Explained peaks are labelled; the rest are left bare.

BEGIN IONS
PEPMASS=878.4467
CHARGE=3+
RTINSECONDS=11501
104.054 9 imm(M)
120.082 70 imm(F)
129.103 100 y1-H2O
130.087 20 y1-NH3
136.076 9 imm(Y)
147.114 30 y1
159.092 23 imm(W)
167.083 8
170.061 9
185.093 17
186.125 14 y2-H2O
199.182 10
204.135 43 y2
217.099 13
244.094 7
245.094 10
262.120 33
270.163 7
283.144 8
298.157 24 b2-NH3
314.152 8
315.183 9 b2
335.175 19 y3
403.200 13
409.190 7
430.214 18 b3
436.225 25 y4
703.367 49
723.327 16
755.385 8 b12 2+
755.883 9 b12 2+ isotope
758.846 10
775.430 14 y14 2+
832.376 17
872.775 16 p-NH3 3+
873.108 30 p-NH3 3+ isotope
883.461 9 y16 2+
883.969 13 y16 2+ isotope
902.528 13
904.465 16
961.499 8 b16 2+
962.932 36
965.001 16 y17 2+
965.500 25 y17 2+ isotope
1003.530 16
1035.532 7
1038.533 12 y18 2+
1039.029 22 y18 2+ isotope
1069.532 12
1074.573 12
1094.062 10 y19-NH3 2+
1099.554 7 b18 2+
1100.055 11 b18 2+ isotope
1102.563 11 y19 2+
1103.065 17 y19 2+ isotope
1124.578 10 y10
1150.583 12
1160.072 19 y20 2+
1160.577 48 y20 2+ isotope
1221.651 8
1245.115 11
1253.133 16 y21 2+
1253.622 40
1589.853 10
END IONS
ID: KWDQFYSEVLGRPTTLFETMGK
Est. probability: 0.99
PTMs: none; Formula: C121H181N29O35S; Calculated mass: 2632.2996 Da; Share of listed intensity explained: 63%; Backbone bonds with an ion: 13 of 21; Measured neutral mass: 2632.318 Da; Stretches of unproven order: S7-E8, V9-R12, P13-L16, F17-E18

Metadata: The sample derives from Homo sapiens. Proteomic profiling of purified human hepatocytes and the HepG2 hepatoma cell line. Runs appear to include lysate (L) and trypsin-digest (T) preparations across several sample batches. Conditions of this sample: method: Q Exactive, LC-MS/MS. Peptides were produced with trypsin as the protease. Acquired with HCD fragmentation.